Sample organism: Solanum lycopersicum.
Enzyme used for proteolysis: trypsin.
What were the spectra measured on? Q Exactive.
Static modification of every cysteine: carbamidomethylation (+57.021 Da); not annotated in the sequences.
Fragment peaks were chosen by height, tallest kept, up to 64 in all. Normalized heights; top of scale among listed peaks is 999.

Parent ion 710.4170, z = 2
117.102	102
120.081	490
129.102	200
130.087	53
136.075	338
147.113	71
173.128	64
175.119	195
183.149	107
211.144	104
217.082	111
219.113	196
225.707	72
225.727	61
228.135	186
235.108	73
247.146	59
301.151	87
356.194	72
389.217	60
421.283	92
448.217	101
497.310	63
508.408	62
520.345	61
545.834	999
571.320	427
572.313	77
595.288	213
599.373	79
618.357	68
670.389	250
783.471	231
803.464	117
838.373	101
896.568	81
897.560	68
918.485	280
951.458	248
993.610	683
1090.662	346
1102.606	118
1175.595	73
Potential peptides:
1. TDLPPLLVPLGER: 0.99
Modified residues: none; Precursor mass error: +4.3 ppm; Matched intensity: 48%; Bonds covered: 7 of 12; Protein: RNA cytidine acetyltransferase (A0A3Q7G503); Taxon: Solanum lycopersicum; Stretches of unproven order: T1-D2, P5-L6, P9-E12
Identified fragments: {"545.834": "y_10^2+", "993.610": "y_9", "571.320": "y_5", "1090.662": "y_10", "670.389": "y_6", "783.471": "y_7", "175.119": "y_1", "217.082": "b_2", "183.149": "internal LP-CO", "211.144": "internal LP", "421.283": "internal LPPL", "497.310": "y_9^2+"}